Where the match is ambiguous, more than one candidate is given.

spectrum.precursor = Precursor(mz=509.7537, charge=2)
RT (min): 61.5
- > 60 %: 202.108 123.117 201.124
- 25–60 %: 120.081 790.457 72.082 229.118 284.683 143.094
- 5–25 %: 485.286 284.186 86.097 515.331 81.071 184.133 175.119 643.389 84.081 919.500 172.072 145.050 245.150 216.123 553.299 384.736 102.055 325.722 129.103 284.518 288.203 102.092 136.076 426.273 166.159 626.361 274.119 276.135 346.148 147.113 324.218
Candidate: GNFFTSFAK - 90%
Mods: none | Elemental formula: C49H67N11O13 | Theoretical neutral mass: 1017.4920 Da | Cleavages seen: 3 of 8 | From protein: Uncharacterized protein (Esi_0143_0044, D7FKD1) | Residues: 227-235 | Measured neutral mass: 1017.493 Da
Matched peaks: {"84.08": "K-NH3 immonium", "120.08": "F immonium", "129.10": "y1-H2O", "147.11": "y1", "172.07": "b2", "201.12": "y2-NH3", "553.30": "y5"}
Another precursor seems to contribute: VEFQNLLR, charge 2, m/z 509.79; its peaks: y1 175.12, b2 229.12, y2 288.20, y4 515.33, y5 643.39, y6 790.46, y7 919.50

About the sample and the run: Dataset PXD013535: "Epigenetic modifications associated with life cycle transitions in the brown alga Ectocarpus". Organism of origin: Ectocarpus siliculosus. The sample was digested using trypsin. MS instrument: Q Exactive HF-X | fragmentation: HCD.